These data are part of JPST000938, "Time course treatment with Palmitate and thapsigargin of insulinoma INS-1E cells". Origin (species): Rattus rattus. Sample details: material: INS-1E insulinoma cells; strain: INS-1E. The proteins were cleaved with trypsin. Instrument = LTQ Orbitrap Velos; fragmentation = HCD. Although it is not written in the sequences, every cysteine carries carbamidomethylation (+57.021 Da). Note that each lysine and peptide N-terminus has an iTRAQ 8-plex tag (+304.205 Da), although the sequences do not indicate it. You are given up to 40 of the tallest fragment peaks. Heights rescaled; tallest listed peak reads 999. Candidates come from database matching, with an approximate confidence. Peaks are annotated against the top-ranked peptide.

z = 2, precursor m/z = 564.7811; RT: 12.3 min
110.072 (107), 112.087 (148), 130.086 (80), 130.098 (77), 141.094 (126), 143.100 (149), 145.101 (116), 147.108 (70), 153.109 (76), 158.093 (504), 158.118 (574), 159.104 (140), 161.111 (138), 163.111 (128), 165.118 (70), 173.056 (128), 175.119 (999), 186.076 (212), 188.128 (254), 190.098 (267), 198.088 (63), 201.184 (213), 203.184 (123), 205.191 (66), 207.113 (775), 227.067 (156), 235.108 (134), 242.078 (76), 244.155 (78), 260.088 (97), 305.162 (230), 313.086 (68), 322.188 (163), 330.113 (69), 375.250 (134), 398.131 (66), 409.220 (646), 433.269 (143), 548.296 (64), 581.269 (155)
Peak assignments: {"175.119": "y1 +R", "322.188": "y2 +F", "409.220": "y3 +S", "581.269": "y5 +GD", "433.269": "b1 +Q", "548.296": "b2 +D", "158.093": "y1-NH3", "305.162": "y2-NH3", "242.078": "internal GDS-H2O", "260.088": "internal GDS", "112.087": "Imm-R-NH3"}
Best hit: QDGDSFR - near certain, 99%
Modifications: only the fixed ones | Chemical formula: C40[13C]7H73N14[15N]O17 | Intensity explained: 41% | Bond coverage: 5 of 6